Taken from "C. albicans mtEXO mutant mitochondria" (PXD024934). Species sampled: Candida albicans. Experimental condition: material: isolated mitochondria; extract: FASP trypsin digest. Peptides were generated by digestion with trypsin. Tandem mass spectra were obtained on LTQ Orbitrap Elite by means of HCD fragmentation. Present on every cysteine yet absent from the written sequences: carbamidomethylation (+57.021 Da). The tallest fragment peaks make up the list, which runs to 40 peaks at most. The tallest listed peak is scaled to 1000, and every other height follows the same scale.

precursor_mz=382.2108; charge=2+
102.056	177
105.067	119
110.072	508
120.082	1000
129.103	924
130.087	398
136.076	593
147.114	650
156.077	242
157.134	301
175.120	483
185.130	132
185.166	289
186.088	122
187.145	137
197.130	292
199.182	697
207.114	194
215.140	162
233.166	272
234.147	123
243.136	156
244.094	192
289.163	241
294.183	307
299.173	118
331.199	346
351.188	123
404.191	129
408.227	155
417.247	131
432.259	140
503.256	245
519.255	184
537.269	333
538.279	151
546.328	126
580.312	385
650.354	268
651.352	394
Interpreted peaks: 175.120 y1 +R, 289.163 y3 +GG, 404.191 y4 +D, 503.256 y5 +V, 233.166 a2, 120.082 imm(F)
Peptide call: FLVDGGR
P(correct): 85%
Not ruled out: QGLGGGFK (prob. 5%)
More than one peptide fits the precursor and some of the fragments.
Chemical formula: C34H54N10O10; Precursor error: +6.0 ppm; Matched intensity: 20%; Bonds covered: 4 of 6; From protein: SUMO family protein (SMT3, Q59W54); Precursor neutral mass: 762.407 Da; Order taken from the database: F1-L2